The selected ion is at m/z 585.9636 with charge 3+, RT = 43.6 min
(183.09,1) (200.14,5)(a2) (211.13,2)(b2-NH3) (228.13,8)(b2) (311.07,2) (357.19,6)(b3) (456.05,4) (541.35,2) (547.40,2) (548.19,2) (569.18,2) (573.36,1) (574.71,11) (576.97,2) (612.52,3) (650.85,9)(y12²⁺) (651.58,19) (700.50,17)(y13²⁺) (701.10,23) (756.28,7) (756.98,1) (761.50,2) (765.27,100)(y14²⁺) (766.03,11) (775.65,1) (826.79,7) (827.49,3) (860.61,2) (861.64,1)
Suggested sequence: NLEVLNDIAYANGGHR (high)
Modifications: none | Chemical formula: C75H118N24O25 | Monoisotopic mass: 1754.8700 Da | Explained intensity: 58% | Bonds covered: 3 of 15

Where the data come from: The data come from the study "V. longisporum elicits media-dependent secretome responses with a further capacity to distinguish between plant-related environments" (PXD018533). The sample derives from Verticillium longisporum. Experimental condition: strain: Vl43; material: culture supernatant (exoproteome); medium: simulated xylem medium; time: 4 days in test medium after 4 days pre-culture. The peptides result from digestion with trypsin. The spectra come from LTQ Orbitrap Velos, and fragmentation was by CID. Expect fragment mass errors of up to 0.5 m/z.